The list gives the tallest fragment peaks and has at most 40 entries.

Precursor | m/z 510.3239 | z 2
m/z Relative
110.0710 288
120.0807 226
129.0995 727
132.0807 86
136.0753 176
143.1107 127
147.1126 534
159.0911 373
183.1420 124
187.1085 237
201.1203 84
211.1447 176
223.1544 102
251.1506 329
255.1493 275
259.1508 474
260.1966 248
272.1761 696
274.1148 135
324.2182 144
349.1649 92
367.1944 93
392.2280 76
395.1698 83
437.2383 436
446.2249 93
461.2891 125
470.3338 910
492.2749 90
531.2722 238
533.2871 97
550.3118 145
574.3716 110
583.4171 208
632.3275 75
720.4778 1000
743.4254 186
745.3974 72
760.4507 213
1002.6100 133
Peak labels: {"y1 +K": 147.11, "y2 +I": 260.20, "y4 +PI": 470.33, "y5 +L": 583.42, "y6 +H": 720.48, "b4": 550.31, "b6 +PI": 760.45, "a2": 272.18, "LP internal": 211.14, "IH-CO internal": 223.15, "IH internal": 251.15, "IHLP internal": 461.29, "imm. H": 110.07, "imm. W": 159.09}
Best match: WIHLPIIK (0.99)
Mods: none
Formula: C52H82N12O9
Calculated monoisotopic mass: 1018.6328 Da
Intensity explained: 53%
Precursor neutral mass: 1018.633 Da
Order taken from the database: W1-I2, P5-I6

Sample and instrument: Cleavage enzyme: trypsin.